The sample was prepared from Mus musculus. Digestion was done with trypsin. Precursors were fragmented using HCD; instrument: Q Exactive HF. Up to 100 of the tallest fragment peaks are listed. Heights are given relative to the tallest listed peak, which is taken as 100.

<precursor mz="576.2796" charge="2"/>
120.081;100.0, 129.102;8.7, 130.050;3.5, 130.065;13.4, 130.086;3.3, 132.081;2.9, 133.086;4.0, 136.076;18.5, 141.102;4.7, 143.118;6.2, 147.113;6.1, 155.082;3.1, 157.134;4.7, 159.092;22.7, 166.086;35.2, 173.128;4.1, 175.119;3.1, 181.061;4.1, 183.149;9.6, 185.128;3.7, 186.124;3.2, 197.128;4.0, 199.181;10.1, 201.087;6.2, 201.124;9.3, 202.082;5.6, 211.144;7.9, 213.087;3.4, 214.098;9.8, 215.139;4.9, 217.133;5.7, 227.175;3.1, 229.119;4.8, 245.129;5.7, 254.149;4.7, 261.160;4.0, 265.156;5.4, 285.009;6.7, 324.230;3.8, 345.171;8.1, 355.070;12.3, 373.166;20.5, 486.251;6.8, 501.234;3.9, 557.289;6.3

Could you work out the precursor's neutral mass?
First m/z − 1.00728, then × 2: 1150.545 Da.

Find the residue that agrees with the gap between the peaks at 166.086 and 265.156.
Taking the difference yields 99.070, in agreement with valine (V), residue mass 99.068.

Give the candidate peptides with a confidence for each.
WWIAESNVF, 0.98

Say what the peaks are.
120.081	immonium F
157.134	int IA-CO
159.092	immonium W
166.086	y1
185.128	int IA
201.087	int AE
202.082	int SN
265.156	y2
345.171	a2
373.166	b2
486.251	b3
557.289	b4